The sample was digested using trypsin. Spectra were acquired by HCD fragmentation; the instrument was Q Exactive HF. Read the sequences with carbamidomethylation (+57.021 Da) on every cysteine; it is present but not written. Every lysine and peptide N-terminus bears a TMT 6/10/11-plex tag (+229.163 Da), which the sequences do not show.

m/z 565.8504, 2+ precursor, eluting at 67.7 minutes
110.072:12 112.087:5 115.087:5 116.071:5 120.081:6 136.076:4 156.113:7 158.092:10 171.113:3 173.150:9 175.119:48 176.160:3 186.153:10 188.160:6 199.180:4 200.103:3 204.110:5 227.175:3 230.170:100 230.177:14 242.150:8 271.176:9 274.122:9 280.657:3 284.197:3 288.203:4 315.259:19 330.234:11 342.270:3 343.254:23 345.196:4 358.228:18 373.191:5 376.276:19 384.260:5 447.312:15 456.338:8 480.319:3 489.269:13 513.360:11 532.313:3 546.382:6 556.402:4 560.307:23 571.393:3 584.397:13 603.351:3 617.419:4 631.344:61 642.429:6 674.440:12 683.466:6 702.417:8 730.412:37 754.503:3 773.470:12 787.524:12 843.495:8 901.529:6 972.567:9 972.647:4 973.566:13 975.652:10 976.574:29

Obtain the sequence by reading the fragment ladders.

Neutral precursor mass: 1129.686 Da, from m/z 565.8504 at charge 2+.

With water plus a proton (19.018) as the starting point, the y ladder from the C-terminus reads:
y1 175.119: +156.101 = R
y2 288.203: +113.084 = L/I
y 571.393: +283.190 = residues not identified by this step
y 642.429: +71.036 = A
y 773.470: +131.041 = M
Gap from the last y ion to MH+: 357.22 = Q with the terminal +229.16

Series: b; read from: N-terminus; start: a proton (1.007):
b1 358.228: +357.221 = Q with the terminal +229.16
b2 489.269: +131.041 = M
b3 560.307: +71.038 = A
b4 631.344: +71.037 = A
b5 730.412: +99.068 = V
b6 843.495: +113.083 = L/I
MH+ less water exceeds the last b ion by 269.19, corresponding to a gap (could be L/I + R, in either order)

The matching sequence is QMAAVLLR, which has a calculated mass of 1129.684 Da. Telling L from I takes more than these masses.

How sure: 99%
Peak assignments:
112.09	immonium R-NH3
158.09	y1-NH3
175.12	y1
230.17	intact tag
242.15	int. AAV
271.18	y2-NH3
274.12	int. MAA
284.20	int. AVL
288.20	y2
330.23	a1
358.23	b1
373.19	int. MAAV
384.26	y3-NH3
489.27	b2
532.31	a3
560.31	b3
571.39	y5
603.35	a4
631.34	b4
642.43	y6
702.42	a5
730.41	b5
773.47	y7
843.50	b6
Likely also present: ILGAVAK, charge 2, m/z 565.39; its peaks: y1 376.28, y2 447.31, b2 456.34, b3 513.36, y3 546.38, b4 584.40, y4 617.42, y5 674.44, b5 683.47, b6 754.50, y6 787.52